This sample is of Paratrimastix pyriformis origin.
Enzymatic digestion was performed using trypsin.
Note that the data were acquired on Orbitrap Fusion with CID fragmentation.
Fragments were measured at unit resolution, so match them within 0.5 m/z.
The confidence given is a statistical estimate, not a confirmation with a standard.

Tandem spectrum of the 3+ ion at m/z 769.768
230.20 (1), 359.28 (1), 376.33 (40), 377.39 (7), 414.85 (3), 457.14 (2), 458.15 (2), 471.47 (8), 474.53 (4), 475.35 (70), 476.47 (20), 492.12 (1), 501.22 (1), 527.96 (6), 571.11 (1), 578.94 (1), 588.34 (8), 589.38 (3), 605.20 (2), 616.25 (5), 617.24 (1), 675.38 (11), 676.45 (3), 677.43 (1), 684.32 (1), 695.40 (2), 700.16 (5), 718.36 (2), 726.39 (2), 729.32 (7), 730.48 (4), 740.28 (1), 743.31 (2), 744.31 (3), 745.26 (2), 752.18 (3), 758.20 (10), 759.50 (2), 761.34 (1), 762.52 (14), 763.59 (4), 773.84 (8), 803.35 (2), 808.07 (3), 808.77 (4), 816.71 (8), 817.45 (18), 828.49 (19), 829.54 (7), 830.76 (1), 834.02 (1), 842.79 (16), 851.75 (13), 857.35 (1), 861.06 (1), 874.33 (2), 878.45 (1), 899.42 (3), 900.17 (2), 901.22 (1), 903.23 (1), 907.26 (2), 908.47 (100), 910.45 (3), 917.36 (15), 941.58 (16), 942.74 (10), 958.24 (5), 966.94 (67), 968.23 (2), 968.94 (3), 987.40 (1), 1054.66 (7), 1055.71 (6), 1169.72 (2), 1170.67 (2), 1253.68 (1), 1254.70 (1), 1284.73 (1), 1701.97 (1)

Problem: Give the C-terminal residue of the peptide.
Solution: It is lysine (K).

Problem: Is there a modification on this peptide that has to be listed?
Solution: Yes, specifically a TMT 6/10/11-plex tag on the N-terminus and a TMT 6/10/11-plex tag on K17.

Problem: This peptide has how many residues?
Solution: Its length is 17 residues.

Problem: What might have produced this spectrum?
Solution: [TMT6plex]-EAADIVILDDNFSSIVK[TMT6plex] (very strong, 99%)

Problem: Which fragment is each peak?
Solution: {"908.47": "b15-H2O^2", "475.35": "y2", "966.94": "b16^2", "376.33": "y1", "476.47": "y2 iso1", "828.49": "b6", "941.58": "b7", "917.36": "b15^2", "762.52": "y5", "851.75": "b14-H2O^2", "942.74": "b7 iso1", "773.84": "b12^2", "471.47": "b7^2", "1054.66": "b8", "829.54": "b6 iso1", "729.32": "b5", "377.39": "y1 iso1", "527.96": "b8^2", "1055.71": "b8 iso1", "700.16": "b11^2", "616.25": "b4", "763.59": "y5 iso1", "730.48": "b5 iso1", "808.07": "b13-H2O^2", "414.85": "b6^2", "1169.72": "b9", "1284.73": "b10", "1253.68": "y9", "617.24": "b4 iso1", "1254.70": "y9 iso1"}

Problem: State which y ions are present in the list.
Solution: y1, y2, y5 and y9.

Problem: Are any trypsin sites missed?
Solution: No, none.